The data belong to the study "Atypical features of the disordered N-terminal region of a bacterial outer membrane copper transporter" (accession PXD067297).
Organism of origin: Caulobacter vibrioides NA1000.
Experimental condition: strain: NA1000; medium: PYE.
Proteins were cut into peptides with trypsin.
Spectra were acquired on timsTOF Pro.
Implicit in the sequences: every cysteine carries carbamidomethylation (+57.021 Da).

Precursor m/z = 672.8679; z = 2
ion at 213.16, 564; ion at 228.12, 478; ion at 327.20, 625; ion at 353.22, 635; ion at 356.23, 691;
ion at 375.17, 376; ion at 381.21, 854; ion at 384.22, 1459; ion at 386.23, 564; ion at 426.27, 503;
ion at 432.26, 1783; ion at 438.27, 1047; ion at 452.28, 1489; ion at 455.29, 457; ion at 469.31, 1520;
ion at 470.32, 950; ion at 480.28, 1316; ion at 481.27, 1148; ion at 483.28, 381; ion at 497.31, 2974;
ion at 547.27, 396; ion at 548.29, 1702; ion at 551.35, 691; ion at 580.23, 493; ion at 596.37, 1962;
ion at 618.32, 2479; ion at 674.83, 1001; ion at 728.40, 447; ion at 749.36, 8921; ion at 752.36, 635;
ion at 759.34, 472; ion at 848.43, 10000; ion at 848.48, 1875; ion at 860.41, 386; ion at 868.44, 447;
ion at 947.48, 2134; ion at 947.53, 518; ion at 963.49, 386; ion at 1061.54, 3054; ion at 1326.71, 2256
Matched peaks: 432.26 (y4), 547.27 (y5 +D), 618.32 (y6 +A), 749.36 (y7 +M), 848.43 (y8 +V), 947.48 (y9 +V), 1061.54 (y10 +N), 497.31 (b5), 596.37 (b6 +V), 381.21 (b4-NH3), 480.28 (b5-NH3), 426.27 (internal LNVV)
Assignment: LGLNVVMADVTGR - 0.99
Modified residues: none
Error: -1.4 ppm
Bond coverage: 7 of 12
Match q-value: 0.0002
Protein: Short chain dehydrogenase (CCNA_03799, A0A0H3CG21)
Position in protein: 61-73
Organism: Caulobacter vibrioides
Precursor neutral mass: 1343.721 Da